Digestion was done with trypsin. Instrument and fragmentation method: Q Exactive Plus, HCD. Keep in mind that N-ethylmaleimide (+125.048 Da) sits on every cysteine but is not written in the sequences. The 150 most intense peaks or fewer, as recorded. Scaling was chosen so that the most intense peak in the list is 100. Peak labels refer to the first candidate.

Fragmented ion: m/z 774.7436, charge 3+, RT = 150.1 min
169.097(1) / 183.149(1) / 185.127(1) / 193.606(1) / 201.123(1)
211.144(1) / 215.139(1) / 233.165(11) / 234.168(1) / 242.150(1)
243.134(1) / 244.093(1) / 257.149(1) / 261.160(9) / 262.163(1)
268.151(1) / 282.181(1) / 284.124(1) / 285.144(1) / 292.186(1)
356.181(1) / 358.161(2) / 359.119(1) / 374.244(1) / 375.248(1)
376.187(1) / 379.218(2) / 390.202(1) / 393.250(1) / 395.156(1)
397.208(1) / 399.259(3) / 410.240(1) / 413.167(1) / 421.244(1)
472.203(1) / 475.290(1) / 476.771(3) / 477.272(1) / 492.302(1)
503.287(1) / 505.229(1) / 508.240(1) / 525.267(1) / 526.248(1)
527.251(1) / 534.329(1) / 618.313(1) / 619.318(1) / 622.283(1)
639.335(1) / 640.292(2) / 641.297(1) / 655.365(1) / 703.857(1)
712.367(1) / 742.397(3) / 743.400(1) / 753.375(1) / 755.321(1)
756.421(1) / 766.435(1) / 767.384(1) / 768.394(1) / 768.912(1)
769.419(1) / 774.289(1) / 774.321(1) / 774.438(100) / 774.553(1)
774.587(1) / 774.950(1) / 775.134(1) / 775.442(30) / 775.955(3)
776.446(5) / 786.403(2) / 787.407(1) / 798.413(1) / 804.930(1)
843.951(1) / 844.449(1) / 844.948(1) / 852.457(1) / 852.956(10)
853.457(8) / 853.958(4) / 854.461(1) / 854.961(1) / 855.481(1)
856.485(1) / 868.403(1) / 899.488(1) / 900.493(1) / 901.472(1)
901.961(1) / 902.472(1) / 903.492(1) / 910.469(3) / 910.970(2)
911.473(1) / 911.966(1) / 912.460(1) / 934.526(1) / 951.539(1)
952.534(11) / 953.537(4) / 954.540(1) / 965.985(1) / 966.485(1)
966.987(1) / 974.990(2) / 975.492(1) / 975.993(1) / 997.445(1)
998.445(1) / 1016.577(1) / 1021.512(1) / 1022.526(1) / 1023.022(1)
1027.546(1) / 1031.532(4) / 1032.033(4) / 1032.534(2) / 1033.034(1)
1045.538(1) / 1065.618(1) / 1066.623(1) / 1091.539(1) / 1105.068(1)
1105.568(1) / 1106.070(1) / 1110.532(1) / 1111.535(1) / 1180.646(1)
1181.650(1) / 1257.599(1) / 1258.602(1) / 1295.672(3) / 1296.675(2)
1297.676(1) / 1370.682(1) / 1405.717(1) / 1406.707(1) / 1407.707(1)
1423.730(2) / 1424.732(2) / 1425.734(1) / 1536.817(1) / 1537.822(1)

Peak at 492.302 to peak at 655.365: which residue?
Gap of 163.063 observed, consistent with residue mass 163.063 for tyrosine (Y).

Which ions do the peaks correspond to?
m/z 292.186: y2
m/z 379.218: y3
m/z 492.302: y4
m/z 655.365: y5
m/z 742.397: y6
m/z 855.481: y7
m/z 952.534: y8
m/z 476.771: y8^2+
m/z 1065.618: y9
m/z 1180.646: y10
m/z 1295.672: y11
m/z 1423.730: y12
m/z 712.367: y12^2+
m/z 1536.817: y13
m/z 768.912: y13^2+
m/z 852.956: y15^2+
m/z 910.469: y16^2+
m/z 974.990: y17^2+
m/z 1031.532: y18^2+
m/z 1105.068: y19^2+
m/z 261.160: b2
m/z 374.244: b3
m/z 503.287: b4
m/z 618.313: b5
m/z 786.403: b7
m/z 899.488: b8
m/z 1027.546: b9
m/z 1257.599: b11
m/z 1370.682: b12
m/z 934.526: y8-H2O
m/z 639.335: y11-H2O^2+
m/z 1405.717: y12-H2O
m/z 1406.707: y12-NH3
m/z 703.857: y12-NH3^2+
m/z 843.951: y15-H2O^2+
m/z 844.449: y15-NH3^2+
m/z 901.472: y16-H2O^2+
m/z 901.961: y16-NH3^2+
m/z 965.985: y17-H2O^2+
m/z 233.165: a2
m/z 475.290: a4
m/z 169.097: int PA
m/z 183.149: int LP-CO
m/z 185.127: int AL
m/z 201.123: int IS
m/z 211.144: int LP
m/z 215.139: int LE-CO
m/z 242.150: int LQ
m/z 243.134: int LE
m/z 244.093: int QD
m/z 282.181: int PAL
m/z 284.124: int DPA
m/z 358.161: int LED
m/z 359.119: int QDD
m/z 390.202: int FLE
m/z 397.208: int DPAL
m/z 410.240: int PALQ
m/z 413.167: int EDPA
m/z 472.203: int LQDD
m/z 477.272: int ISYL
m/z 505.229: int FLED
m/z 525.267: int PALQD
m/z 640.292: int PALQDD
m/z 234.168: a2 isotope
m/z 262.163: b2 isotope
m/z 375.248: b3 isotope
m/z 619.318: b5 isotope
m/z 641.297: int PALQDD isotope
m/z 743.400: y6 isotope
m/z 769.419: y13^2+ isotope
m/z 787.407: b7 isotope
m/z 844.948: y15-NH3^2+ isotope
m/z 853.457: y15^2+ isotope
m/z 853.958: y15^2+ 2nd isotope
m/z 854.461: y15^2+ 3rd isotope
m/z 856.485: y7 isotope
m/z 900.493: b8 isotope
m/z 910.970: y16^2+ isotope
m/z 911.473: y16^2+ 2nd isotope
m/z 911.966: y16^2+ 3rd isotope
m/z 953.537: y8 isotope
m/z 954.540: y8 2nd isotope
m/z 966.485: y17-H2O^2+ isotope
m/z 966.987: y17-H2O^2+ 2nd isotope
m/z 975.492: y17^2+ isotope
m/z 975.993: y17^2+ 2nd isotope
m/z 1032.033: y18^2+ isotope
m/z 1032.534: y18^2+ 2nd isotope
m/z 1033.034: y18^2+ 3rd isotope
m/z 1066.623: y9 isotope
m/z 1105.568: y19^2+ isotope
m/z 1106.070: y19^2+ 2nd isotope
m/z 1181.650: y10 isotope
m/z 1258.602: b11 isotope
m/z 1296.675: y11 isotope
m/z 1297.676: y11 2nd isotope
m/z 1407.707: y12-NH3 isotope
m/z 1424.732: y12 isotope
m/z 1425.734: y12 2nd isotope
m/z 1537.822: y13 isotope

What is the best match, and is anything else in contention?
LFLEDPALQDDLPISYLSHK(+8) (99%)

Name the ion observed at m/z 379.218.
Identity of m/z 379.218: y3 - the last 3 residues (SHK), charge 1+.

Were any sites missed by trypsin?
None were missed.